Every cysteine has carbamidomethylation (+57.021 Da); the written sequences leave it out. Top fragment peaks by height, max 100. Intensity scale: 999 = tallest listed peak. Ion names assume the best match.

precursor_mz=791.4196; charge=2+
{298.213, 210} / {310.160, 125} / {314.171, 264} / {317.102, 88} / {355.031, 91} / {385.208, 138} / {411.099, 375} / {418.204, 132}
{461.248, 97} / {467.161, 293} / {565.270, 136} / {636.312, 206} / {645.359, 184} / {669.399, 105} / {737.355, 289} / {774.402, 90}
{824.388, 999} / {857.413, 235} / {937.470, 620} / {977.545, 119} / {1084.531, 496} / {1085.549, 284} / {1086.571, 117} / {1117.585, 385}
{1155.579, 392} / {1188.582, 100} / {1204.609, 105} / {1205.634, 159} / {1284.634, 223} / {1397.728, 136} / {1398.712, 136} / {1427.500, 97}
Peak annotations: 298.213 b3; 314.171 int. LEA; 418.204 y4; 565.270 y5; 636.312 y6; 645.359 b6; 737.355 y7; 824.388 y8; 937.470 y9; 1084.531 y10; 1155.579 y11; 1284.634 y12; 1397.728 y13
Putative IDs:
1. AILEAFLSTAFEGGR - firm
Calculated monoisotopic mass: 1580.8199 Da
Share of listed intensity explained: 58%
Cleavages seen: 10 of 14
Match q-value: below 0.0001
Protein: Ribose 5-phosphate isomerase B (rpiB, A0A4Y6BSR4)
Residues: 118-132
Neutral mass: 1580.825 Da
Order not shown by the fragments: A1-I2, E12-R15

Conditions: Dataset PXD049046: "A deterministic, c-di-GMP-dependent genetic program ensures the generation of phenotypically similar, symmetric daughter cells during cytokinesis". Sample organism: Myxococcus xanthus. Cells with biotin 100 µM and cephalexin 35 µg/ml for 4 h; RIPA lysis, streptavidin bead enrichment, on-bead trypsin digest, C18 desalting; nanoLC C18 40 min gradient, Orbitrap Exploris 480, data-dependent acquisition. Experimental condition: material: cells; treatment: biotin 100 µM and cephalexin 35 µg/ml; time: 4 h; medium: 1% CTT liquid medium; extract: streptavidin enrichment of biotinylated proteins, on-bead tryptic digest. The protease here was trypsin. These are HCD spectra acquired on Orbitrap Exploris 480.